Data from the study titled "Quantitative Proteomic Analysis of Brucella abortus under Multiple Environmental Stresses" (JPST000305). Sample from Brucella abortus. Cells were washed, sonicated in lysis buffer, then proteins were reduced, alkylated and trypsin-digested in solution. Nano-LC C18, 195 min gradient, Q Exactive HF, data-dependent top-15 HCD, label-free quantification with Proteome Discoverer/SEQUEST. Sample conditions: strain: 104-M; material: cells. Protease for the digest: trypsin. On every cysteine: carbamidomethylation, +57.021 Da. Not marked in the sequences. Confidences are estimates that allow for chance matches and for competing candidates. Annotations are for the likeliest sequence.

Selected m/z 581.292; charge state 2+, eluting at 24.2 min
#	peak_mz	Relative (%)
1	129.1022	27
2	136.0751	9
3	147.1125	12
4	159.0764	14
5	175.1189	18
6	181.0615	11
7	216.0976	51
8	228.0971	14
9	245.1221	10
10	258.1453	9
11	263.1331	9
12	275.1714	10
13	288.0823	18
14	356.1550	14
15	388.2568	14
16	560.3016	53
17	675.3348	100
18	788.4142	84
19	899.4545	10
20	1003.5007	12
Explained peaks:
147.1125 y1
275.1714 y2
388.2568 y3
560.3016 y5
675.3348 y6
788.4142 y7
1003.5007 y9
159.0764 b2
129.1022 y1-H2O
258.1453 y2-NH3
899.4545 y8-NH3
228.0971 b3-H2O
356.1550 b4-H2O
216.0976 int SQ
288.0823 int DGD
Candidates, best first:
  GTSQIDGDLQK, probability 99%
Modifications: none
Elemental formula: C47H80N14O20
Matched intensity: 88%
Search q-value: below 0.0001
From protein: DUF2333 domain-containing protein (BruAb1_1563, Q57BU5)